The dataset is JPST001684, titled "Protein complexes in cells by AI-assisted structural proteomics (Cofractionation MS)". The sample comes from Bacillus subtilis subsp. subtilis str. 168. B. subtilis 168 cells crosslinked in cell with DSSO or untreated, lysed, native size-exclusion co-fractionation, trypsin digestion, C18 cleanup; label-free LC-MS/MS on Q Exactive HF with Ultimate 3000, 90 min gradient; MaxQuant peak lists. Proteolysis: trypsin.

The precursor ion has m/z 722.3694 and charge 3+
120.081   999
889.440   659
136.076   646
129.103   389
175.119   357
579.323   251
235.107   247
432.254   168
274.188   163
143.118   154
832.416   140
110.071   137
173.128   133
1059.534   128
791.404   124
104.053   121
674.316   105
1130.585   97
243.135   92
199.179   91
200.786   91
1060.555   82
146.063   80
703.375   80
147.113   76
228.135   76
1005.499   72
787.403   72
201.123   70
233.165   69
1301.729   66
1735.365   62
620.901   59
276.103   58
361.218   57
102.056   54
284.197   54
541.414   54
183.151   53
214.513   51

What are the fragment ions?
ion	m/z
y1+ +R	175.119
y2+ +V	274.188
y6+	703.375
y7+ +E	832.416
y8+ +G	889.440
y10+ +GI	1059.534
y11+ +A	1130.585
b3+ +MSG	276.103
b7+	674.316
b8+ +I	787.403
int(GIG)	228.135
imm. E	102.056
imm. M	104.053
imm. F	120.081

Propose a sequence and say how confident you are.
MSGVDAIIFTAGIGENSVEVR
Certainty: 0.99